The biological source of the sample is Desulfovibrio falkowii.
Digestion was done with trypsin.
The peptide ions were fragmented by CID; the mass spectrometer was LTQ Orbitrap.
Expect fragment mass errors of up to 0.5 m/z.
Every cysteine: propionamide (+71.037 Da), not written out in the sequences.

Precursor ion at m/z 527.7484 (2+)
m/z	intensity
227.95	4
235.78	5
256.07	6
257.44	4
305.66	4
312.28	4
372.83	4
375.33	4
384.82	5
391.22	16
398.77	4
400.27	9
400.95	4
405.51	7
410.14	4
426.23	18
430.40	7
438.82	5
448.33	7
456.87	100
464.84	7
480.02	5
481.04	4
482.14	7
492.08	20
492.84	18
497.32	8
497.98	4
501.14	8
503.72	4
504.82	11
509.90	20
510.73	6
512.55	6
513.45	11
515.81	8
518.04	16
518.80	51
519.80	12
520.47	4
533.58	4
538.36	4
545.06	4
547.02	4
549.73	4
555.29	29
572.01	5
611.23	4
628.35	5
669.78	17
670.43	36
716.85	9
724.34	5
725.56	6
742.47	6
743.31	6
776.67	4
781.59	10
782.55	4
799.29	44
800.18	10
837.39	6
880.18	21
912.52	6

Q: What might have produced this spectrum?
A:
1. AALEDENHR (almost certain)

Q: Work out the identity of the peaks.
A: 256.07 is b3, 312.28 is y2, 391.22 is y6-H2O 2+, 400.27 is y6 2+, 426.23 is y3, 456.87 is y7 2+, 482.14 is b5-H2O, 518.80 is parent-H2O 2+, 555.29 is y4, 611.23 is b6-H2O, 670.43 is y5, 799.29 is y6, 800.18 is y6 isotope, 880.18 is b8, 912.52 is y7